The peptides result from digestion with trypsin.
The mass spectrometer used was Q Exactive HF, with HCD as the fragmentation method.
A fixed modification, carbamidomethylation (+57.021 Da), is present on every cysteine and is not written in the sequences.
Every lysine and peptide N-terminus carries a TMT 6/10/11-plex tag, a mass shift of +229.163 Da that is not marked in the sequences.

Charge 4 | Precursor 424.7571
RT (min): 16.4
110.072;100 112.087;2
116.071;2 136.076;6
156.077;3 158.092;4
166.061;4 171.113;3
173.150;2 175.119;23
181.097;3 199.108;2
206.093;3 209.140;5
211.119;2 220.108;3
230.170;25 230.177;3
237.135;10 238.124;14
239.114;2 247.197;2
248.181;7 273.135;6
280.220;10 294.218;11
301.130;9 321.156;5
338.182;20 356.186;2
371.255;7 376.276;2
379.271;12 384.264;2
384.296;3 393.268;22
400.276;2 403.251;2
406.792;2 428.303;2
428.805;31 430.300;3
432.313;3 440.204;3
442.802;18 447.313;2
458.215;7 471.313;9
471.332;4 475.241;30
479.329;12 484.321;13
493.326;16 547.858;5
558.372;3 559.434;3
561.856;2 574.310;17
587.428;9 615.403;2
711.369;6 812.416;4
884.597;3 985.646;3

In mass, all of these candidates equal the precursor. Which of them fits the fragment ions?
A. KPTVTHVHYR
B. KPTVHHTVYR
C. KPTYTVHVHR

A

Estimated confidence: near certain, 99%
Peak labels: 110.072 is immonium H, 112.087 is immonium R-17, 136.076 is immonium Y, 158.092 is y(1)-17, 171.113 is int PT-28, 175.119 is y(1), 181.097 is int PT-18, 199.108 is int PT, 209.140 is int HV-28, 211.119 is int TH-28, 230.170 is tag ion, 237.135 is int HV, 238.124 is y(3)(2+), 239.114 is int TH, 273.135 is int HY-28, 294.218 is b(1)(2+), 301.130 is int HY, 321.156 is y(2)-17, 338.182 is y(2), 356.186 is y(5)(2+), 384.264 is b(3)-18(2+), 393.268 is b(3)(2+), 442.802 is b(4)(2+), 458.215 is y(3)-17, 475.241 is y(3), 484.321 is b(5)-18(2+), 493.326 is b(5)(2+), 559.434 is a(1), 561.856 is b(6)(2+), 574.310 is y(4), 587.428 is b(1), 711.369 is y(5), 812.416 is y(6), 884.597 is b(4), 985.646 is b(5)